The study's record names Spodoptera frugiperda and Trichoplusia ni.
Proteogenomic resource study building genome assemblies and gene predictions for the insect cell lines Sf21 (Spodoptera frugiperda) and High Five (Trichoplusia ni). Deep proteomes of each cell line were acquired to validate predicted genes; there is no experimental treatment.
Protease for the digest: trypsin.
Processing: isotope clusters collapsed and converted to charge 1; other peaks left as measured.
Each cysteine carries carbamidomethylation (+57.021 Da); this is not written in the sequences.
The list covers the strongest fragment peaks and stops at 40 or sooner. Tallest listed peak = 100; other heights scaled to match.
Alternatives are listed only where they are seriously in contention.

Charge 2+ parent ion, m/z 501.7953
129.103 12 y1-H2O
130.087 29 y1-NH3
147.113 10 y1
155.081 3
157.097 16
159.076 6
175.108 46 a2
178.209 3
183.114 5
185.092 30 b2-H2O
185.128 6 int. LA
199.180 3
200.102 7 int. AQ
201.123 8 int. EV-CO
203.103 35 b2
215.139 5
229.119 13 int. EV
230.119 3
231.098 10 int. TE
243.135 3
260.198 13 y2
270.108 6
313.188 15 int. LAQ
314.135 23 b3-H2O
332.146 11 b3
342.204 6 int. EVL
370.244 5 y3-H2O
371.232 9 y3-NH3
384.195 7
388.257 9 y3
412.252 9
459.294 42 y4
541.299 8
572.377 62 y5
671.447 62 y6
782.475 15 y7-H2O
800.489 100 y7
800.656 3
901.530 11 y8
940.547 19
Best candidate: TTEVLAQIK [99%]
Molecular formula: C44H79N11O15 | Precursor error: +0.3 ppm | Cleavages seen: 8 of 8 | Measured neutral mass: 1001.576 Da | Residues whose order the peaks leave open: none